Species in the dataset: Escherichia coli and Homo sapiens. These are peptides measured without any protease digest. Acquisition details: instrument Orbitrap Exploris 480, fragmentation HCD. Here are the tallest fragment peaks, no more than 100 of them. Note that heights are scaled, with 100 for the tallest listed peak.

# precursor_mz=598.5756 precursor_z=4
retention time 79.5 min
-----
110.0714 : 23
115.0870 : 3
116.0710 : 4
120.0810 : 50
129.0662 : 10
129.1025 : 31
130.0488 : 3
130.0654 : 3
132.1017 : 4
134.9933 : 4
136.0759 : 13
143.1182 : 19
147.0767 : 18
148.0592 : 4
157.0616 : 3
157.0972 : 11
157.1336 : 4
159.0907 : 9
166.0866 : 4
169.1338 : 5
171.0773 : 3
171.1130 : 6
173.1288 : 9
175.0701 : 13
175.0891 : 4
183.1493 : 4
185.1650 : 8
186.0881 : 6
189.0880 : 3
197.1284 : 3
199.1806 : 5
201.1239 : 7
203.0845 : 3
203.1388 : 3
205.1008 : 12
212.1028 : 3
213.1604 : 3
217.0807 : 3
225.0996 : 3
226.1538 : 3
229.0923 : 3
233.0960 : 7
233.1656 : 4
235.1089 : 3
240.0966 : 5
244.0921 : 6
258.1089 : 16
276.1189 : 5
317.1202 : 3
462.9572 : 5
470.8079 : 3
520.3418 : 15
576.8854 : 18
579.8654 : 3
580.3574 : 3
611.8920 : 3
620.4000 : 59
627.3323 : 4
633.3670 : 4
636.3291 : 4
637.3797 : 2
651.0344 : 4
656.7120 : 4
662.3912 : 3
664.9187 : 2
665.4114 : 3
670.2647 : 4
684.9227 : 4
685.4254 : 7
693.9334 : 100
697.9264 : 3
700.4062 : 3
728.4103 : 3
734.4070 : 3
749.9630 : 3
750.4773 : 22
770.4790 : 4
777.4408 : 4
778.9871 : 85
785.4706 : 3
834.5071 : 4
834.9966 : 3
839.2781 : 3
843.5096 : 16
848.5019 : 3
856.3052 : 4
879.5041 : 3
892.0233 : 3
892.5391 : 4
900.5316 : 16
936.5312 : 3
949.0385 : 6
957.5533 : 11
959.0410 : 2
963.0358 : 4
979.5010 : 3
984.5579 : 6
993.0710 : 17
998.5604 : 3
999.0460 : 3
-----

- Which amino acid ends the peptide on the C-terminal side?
  L/I, leucine or isoleucine.

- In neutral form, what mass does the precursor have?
  2390.273 Da, i.e. (m/z − 1.00728) × 4.

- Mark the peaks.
  132.1017: y1 +L, 470.8079: y8++, 520.3418: y9++ +V, 576.8854: y10++ +L, 620.4000: y11++ +S, 693.9334: y12++ +F, 462.9572: y12+++, 750.4773: y13++ +L, 778.9871: y14++ +G, 843.5096: y15++ +E, 900.5316: y16++ +N, 957.5533: y17++ +N, 993.0710: y18++ +A, 175.0701: b2 +SS, 276.1189: b3 +T, 611.8920: y11-NH3++, 684.9227: y12-H2O++, 685.4254: y12-NH3++, 770.4790: y14-NH3++, 834.5071: y15-H2O++, 834.9966: y15-NH3++, 892.0233: y16-NH3++, 949.0385: y17-NH3++, 984.5579: y18-NH3++, 157.0616: b2-H2O, 258.1089: b3-H2O, 147.0767: a2, 143.1182: internal GL-CO, 171.0773: internal ST-H2O, 171.1130: internal GL, 173.1288: internal SL-CO, 175.0891: internal MA-CO, 185.1650: internal LV-CO, 186.0881: internal AN, 189.0880: internal ST, 201.1239: internal SL, 203.0845: internal MA, 205.1008: internal TM-CO, 213.1604: internal LV, 229.0923: internal NN, 233.0960: internal TM, 235.1089: internal FS, 244.0921: internal NE, 120.0810: imm. F

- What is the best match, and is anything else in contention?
  SSTMANNEGLFSLVARKLSRPL - confident, 99%

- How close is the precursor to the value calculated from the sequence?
  Calc. m/z 598.5758, error -0.3 ppm.